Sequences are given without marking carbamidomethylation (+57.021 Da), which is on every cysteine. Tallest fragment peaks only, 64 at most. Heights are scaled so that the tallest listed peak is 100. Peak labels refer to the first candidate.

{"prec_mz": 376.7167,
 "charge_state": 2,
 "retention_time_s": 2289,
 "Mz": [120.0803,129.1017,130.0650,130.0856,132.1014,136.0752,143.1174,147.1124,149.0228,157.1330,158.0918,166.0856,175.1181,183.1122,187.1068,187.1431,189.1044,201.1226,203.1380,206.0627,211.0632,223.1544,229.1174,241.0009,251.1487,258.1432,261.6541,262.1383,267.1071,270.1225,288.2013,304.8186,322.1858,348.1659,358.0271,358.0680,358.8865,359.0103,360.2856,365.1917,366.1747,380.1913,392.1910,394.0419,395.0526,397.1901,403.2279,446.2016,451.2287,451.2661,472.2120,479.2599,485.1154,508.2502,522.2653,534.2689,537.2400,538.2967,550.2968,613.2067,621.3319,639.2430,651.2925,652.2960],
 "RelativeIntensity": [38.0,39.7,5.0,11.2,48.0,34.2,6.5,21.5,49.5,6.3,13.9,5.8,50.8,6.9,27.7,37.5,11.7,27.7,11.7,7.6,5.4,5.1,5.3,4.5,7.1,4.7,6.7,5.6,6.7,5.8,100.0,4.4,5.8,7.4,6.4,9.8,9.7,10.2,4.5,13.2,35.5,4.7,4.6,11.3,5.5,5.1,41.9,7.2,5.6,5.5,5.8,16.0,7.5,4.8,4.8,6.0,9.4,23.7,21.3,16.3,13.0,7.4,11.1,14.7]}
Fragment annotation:
| m/z | ion |
|---|---|
| 132.1014 | y1 |
| 201.1226 | a2 |
| 203.1380 | y2 |
| 229.1174 | b2 |
| 348.1659 | b3-H2O |
| 366.1747 | b3 |
| 451.2661 | a4 |
| 479.2599 | b4 |
| 550.2968 | b5 |
| 621.3319 | b6 |
Candidate: VEHIAAL
Match confidence: high, 95%
PTMs: none
Elemental formula: C34H57N9O10
Calculated monoisotopic mass: 751.4228 Da
Mass error: -5.3 ppm
Share of listed intensity explained: 20%
Cleavages seen: 5 of 6
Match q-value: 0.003
Source protein: Alpha-actinin-3 (Actn3, O88990)
Protein positions: 464-470
Neutral mass: 751.419 Da
Specificity: one end was not made by the enzyme
Residues the ladder does not order: V1-E2

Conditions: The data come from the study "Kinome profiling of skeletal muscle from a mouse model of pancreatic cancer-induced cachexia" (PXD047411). The origin of the sample is Mus musculus. Proteins were proteolysed with trypsin. Spectra were acquired by HCD fragmentation; the instrument was Q Exactive HF.